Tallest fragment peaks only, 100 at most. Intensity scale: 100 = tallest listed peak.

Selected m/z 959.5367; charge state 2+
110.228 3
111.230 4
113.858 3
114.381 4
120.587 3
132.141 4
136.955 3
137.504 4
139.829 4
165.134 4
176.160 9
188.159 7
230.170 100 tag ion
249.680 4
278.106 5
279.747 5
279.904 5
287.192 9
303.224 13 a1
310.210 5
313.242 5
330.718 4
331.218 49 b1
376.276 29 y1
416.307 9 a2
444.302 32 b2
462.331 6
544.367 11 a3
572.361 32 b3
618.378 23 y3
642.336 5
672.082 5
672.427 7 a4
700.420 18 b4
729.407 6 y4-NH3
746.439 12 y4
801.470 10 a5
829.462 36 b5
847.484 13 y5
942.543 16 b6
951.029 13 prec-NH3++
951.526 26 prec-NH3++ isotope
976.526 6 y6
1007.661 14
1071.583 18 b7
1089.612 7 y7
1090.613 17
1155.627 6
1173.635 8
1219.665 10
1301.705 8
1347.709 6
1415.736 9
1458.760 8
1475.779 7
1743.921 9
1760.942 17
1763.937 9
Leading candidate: [TMT6plex]-TLQQELETQNQK[TMT6plex], almost certain, 99%
Calculated monoisotopic mass: 1917.0573 Da | Share of listed intensity explained: 67% | Backbone bonds with an ion: 10 of 11 | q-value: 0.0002 | Source protein: Kinesin-like protein (KIF23, A0A8C0YX46) | Position in protein: 603-614 | Species: Canis lupus | Neutral mass: 1917.059 Da | Order not fixed by the main ion series: N10-Q11

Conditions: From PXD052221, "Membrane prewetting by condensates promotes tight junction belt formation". Sample species: Canis lupus familiaris. Sample details: strain: MDCK-II. Protease for the digest: trypsin. The instrument in this experiment was Orbitrap Fusion Lumos.